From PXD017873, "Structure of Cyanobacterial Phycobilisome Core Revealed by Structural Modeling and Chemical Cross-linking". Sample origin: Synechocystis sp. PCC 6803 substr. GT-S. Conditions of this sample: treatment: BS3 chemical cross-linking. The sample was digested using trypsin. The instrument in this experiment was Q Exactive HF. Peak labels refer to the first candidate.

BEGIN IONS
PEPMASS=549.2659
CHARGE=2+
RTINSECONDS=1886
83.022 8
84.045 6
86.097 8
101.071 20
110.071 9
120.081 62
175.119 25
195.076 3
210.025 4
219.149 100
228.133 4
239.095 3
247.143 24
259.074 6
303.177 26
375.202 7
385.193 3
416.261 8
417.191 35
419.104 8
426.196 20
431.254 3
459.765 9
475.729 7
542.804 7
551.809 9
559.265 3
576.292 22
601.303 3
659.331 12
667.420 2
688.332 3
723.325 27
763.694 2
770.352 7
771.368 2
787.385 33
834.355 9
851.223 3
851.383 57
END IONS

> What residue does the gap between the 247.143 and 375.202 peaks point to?
Delta = 128.059; match: glutamine (Q) (residue mass 128.059).

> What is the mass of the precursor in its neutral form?
1096.517 Da, found by subtracting 1.00728 from the m/z and multiplying the difference by 2.

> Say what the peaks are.
mz,ion
175.119,y1 +R
303.177,y2 +Q
416.261,y3 +I
576.292,y4 +C[Carbamidomethyl]
723.325,y5 +M[Oxidation]
851.383,y6 +Q
426.196,y6^2
475.729,y7^2 +V
247.143,b2 +FV
375.202,b3 +Q
559.265,y4-17
659.331,y5-64
787.385,y6-64
834.355,y6-17
219.149,a2
228.133,internal VQ
84.045,Q-17 immonium
86.097,L/I immonium
101.071,Q immonium
120.081,F immonium

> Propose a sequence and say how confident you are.
* FVQM[Oxidation]C[Carbamidomethyl]IQR, 0.99

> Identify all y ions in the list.
y1, y2, y3, y4, y5, y6 and y7.

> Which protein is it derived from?
Photosystem I-associated linker protein CpcL (cpcL, P74625), residues 105 to 112.

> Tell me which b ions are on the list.
b2 and b3.

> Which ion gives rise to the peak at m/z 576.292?
Peak at m/z 576.292, assigned y4: the last 4 residues (CIQR), charge 1+.